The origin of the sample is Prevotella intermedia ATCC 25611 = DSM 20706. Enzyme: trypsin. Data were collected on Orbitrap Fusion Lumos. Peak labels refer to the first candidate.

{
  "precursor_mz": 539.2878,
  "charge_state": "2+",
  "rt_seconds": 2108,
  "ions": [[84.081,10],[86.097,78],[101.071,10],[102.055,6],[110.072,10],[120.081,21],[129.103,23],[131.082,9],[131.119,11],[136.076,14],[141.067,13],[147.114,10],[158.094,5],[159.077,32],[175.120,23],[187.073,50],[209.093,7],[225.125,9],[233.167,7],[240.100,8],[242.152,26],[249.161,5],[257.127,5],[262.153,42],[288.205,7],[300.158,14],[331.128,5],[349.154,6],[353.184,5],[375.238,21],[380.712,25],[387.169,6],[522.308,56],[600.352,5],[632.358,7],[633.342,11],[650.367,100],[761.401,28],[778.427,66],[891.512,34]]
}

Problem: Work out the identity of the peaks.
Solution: 175.12: y1+ +R | 262.15: y2+ +S | 375.24: y3+ +I | 522.31: y4+ +F | 650.37: y5+ +Q | 778.43: y6+ +Q | 891.51: y7+ +L | 187.07: b2+ +GE | 300.16: b3+ +L | 158.09: y1-NH3+ | 632.36: y5-H2O+ | 633.34: y5-NH3+ | 761.40: y6-NH3+ | 380.71: y6-H2O++ | 159.08: a2+ | 242.15: internal-LQ | 257.13: internal-QQ | 86.10: imm L/I | 101.07: imm Q | 102.06: imm E | 120.08: imm F

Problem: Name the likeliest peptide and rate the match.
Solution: GELQQFISR
Conf.: high, 99%